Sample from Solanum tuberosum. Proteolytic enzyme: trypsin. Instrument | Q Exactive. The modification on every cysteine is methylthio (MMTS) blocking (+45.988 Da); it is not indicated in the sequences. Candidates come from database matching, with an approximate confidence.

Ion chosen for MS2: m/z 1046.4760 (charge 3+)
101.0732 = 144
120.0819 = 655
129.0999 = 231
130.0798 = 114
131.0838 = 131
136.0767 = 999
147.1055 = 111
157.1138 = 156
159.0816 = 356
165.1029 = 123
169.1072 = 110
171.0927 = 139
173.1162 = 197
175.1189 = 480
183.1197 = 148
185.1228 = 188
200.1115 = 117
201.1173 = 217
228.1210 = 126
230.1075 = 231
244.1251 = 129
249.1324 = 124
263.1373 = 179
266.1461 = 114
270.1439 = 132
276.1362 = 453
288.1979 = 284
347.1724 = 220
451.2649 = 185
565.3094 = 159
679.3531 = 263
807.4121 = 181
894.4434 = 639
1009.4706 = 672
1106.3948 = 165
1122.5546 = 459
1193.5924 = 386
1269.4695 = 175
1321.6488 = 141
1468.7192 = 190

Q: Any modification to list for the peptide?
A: Affirmative: oxidation on M7.

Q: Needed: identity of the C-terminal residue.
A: That is arginine (R).

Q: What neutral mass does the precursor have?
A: The m/z less the proton mass (1.00728), all multiplied by 3, is 3136.406 Da.

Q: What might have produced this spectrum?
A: SAASSYM[Oxidation]NDYYLSTVFQALDSQNNYLR [near certain]

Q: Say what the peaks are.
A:
120.0819 Imm-F
131.0838 a2
136.0767 Imm-Y
175.1189 y1
276.1362 int. FQ
347.1724 int. FQA
451.2649 y3
565.3094 y4
679.3531 y5
807.4121 y6
894.4434 y7
1009.4706 y8
1122.5546 y9
1193.5924 y10
1269.4695 b11
1321.6488 y11
1468.7192 y12

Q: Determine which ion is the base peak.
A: m/z 136.0767 is identified as Imm-Y, representing the immonium ion of tyrosine.

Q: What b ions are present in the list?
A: b11.